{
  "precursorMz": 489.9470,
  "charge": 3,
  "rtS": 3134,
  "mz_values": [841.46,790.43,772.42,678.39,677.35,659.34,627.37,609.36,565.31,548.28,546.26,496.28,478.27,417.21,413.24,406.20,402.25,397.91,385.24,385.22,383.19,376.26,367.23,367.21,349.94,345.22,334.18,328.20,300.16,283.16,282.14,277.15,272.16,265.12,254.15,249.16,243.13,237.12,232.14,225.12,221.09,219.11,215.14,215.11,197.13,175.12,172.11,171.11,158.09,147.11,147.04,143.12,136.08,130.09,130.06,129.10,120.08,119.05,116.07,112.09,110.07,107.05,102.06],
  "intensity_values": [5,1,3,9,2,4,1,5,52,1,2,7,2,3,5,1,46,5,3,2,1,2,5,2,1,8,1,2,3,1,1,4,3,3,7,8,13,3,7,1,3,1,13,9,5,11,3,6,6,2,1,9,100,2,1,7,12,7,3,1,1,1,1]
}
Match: IEIGLTYIYGIGR
Conf.: 0.98
Molecular formula: C69H110N16O19
Precursor error: +4.0 ppm
Bonds covered: 9 of 12
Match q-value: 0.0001
From protein: Small ribosomal subunit protein uS13 (rpsM, C7GCX8)
Protein positions: 21-33
Organism: Roseburia intestinalis
Neutral mass: 1466.819 Da
Order taken from the database: I1-E2, I3-G4, L5-T6
Peak annotations:
m/z 136.08: imm. Y
m/z 565.31: y5
m/z 402.25: y4
m/z 215.14: a2
m/z 243.13: b2
m/z 175.12: y1
m/z 678.39: y6
m/z 215.11: y2-NH3
m/z 143.12: int. IG-CO
m/z 249.16: int. YI-CO
m/z 345.22: y3
m/z 232.14: y2
m/z 254.15: int. GLT-H2O
m/z 171.11: int. IG
m/z 158.09: y1-NH3
m/z 609.36: b6-H2O
m/z 413.24: b4
m/z 841.46: y7
m/z 277.15: int. YI
m/z 300.16: int. EIG
m/z 272.16: int. GLT
m/z 221.09: int. YG
m/z 385.24: a4
m/z 265.12: int. TY
m/z 772.42: b7-H2O
m/z 237.12: int. TY-CO
m/z 328.20: y3-NH3
m/z 385.22: y4-NH3
m/z 102.06: imm. E
m/z 112.09: imm. R-NH3
m/z 334.18: int. IYG
m/z 548.28: y5-NH3
m/z 627.37: b6
m/z 283.16: y5++
m/z 225.12: b2-H2O
m/z 282.14: int. EIG-H2O
m/z 790.43: b7

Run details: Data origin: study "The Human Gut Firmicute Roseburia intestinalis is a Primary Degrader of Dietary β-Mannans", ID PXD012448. The analysed material came from Roseburia intestinalis L1-82. The study asks how the gut Firmicute Roseburia intestinalis degrades dietary β-mannans. Cultures grown on YCFA with glucose or acetylated galactoglucomannan (AcGGM) as sole carbon source were compared by label-free proteomics of gel-fractionated proteins. Protein cleavage by trypsin. How were the spectra acquired? On Q Exactive, using HCD.